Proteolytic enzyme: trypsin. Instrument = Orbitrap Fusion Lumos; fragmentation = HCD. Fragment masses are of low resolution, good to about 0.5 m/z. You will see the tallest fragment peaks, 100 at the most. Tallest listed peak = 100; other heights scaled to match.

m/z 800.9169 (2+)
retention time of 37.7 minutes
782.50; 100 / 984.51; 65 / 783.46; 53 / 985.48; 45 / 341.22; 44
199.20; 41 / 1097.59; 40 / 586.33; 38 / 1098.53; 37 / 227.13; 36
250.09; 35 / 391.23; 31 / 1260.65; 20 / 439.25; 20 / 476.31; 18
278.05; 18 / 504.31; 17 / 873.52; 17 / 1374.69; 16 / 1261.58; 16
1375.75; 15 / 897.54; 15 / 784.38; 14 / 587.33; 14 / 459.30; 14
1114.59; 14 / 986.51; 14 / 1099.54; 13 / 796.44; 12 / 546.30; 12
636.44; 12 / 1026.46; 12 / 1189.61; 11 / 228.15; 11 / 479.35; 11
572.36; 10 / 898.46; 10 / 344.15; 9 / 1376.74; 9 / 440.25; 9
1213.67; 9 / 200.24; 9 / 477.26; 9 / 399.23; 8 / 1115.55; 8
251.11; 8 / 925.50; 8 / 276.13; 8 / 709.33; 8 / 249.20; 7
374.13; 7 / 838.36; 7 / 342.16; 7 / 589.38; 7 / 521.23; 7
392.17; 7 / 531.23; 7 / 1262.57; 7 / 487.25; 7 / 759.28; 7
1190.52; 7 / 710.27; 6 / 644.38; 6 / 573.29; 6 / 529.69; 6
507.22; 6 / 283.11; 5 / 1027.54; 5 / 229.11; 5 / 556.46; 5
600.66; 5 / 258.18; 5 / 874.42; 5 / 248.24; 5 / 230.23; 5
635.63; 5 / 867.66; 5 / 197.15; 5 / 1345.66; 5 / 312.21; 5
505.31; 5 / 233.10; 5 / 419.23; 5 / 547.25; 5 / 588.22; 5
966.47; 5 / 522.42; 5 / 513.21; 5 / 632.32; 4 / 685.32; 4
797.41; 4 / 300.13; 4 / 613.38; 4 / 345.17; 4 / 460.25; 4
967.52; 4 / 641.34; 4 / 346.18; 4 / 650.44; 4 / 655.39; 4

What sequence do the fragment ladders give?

The neutral mass is 1599.819 Da for the 2+ precursor at m/z 800.9169.

From a start of water plus a proton (19.018), the y ions read from the C-terminal end:
y2 276.13: +257.11 = a gap consistent with A + W, or C(+57.02) + P, or E + K/Q, or R + T
y3 439.25: +163.12 = Y
y4 586.33: +147.08 = F
y5 685.32: +98.99 = V
y6 782.50: +97.18 = P
y7 897.54: +115.04 = D
y8 984.51: +86.97 = S
y9 1097.59: +113.08 = L/I
y10 1260.65: +163.06 = Y
y11 1374.69: +114.04 = N
Final y -> MH+: 226.14 = a gap consistent with E + P, or L/I + L/I

b series, N-terminal residue first, counted from a proton (1.007):
b2 227.13: +226.12 = a gap consistent with E + P, or L/I + L/I
b3 341.22: +114.09 = N
b4 504.31: +163.09 = Y

Combined: [226.12]NYLSDPVFY[257.11]. These steps give only the mass of each gap. L stands for leucine or isoleucine, which have the same mass.

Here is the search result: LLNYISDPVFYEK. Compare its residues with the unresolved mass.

LL accounts for the 226.12 gap (calc. 226.168).
EK accounts for the 257.11 gap (calc. 257.138).
The peptide's calculated mass is 1599.818 Da.

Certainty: confident
Peak annotations: 276.13 -> y2+, 439.25 -> y3+, 586.33 -> y4+, 685.32 -> y5+, 782.50 -> y6+, 897.54 -> y7+, 984.51 -> y8+, 1097.59 -> y9+, 1260.65 -> y10+, 1374.69 -> y11+, 227.13 -> b2+, 341.22 -> b3+, 504.31 -> b4+, 258.18 -> y2-H2O+, 966.47 -> y8-H2O+, 487.25 -> b4-NH3+, 199.20 -> a2+, 476.31 -> a4+, 589.38 -> a5+, 505.31 -> b4+ isotope, 587.33 -> y4+ isotope, 783.46 -> y6+ isotope, 985.48 -> y8+ isotope, 1261.58 -> y10+ isotope, 1375.75 -> y11+ isotope